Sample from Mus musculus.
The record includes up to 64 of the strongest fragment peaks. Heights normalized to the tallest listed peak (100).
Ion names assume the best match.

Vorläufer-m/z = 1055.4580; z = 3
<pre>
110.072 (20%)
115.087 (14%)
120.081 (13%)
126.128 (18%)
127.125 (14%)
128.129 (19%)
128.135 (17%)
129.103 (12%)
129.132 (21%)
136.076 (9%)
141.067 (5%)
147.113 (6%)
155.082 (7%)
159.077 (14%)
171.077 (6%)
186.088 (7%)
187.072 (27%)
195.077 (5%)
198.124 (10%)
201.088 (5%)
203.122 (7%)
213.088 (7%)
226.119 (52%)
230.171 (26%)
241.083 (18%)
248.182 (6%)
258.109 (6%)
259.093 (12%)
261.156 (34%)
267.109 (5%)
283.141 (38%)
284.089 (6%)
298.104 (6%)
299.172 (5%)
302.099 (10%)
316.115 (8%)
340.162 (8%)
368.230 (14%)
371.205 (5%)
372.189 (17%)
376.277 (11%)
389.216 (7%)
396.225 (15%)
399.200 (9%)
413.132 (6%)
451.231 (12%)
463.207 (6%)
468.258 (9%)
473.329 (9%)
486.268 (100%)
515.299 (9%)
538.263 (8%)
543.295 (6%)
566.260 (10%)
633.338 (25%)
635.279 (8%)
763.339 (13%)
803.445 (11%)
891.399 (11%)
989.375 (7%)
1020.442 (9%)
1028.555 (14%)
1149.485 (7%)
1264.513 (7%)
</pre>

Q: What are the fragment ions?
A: y1 +K = 147.113, y3 +GG = 261.156, y4 +Q = 389.216, y5 +P = 486.268, y6 +F = 633.338, y8 +GL = 803.445, y10 +PQ = 1028.555, b2 +GE = 187.072, b5 +LEH = 566.260, b8 +S(+79.97)QQ = 989.375, y1-H2O = 129.103, y4-H2O = 371.205, y4-NH3 = 372.189, b6-H3PO4 = 635.279, b7-H3PO4 = 763.339, b8-H3PO4 = 891.399, b9-H3PO4 = 1020.442, b10-H3PO4 = 1149.485, b11-H3PO4 = 1264.513, a2 = 159.077, a5 = 538.263, int(QG) = 186.088, int(PQ-CO) = 198.124, int(EA) = 201.088, int(PQ) = 226.119, int(EE-H2O) = 241.083, int(QE) = 258.109, int(EE) = 259.093, int(EH) = 267.109, int(PQG) = 283.141, int(EDG-H2O) = 284.089, int(GEE-H2O) = 298.104, int(QGL) = 299.172, int(EDG) = 302.099, int(GEE) = 316.115, int(PQGG) = 340.162, int(PQGL) = 396.225, int(PQGLF) = 543.295, immonium H = 110.072, immonium F = 120.081

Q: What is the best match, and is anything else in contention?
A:
1. GELEHS(+79.97)QQEEDGEEAMVGTPQGLFPQGGK [very high]

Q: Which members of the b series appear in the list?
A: b2, b5 and b8.

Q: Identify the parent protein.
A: Chromogranin-A (Chga, P26339), residues 303 to 331.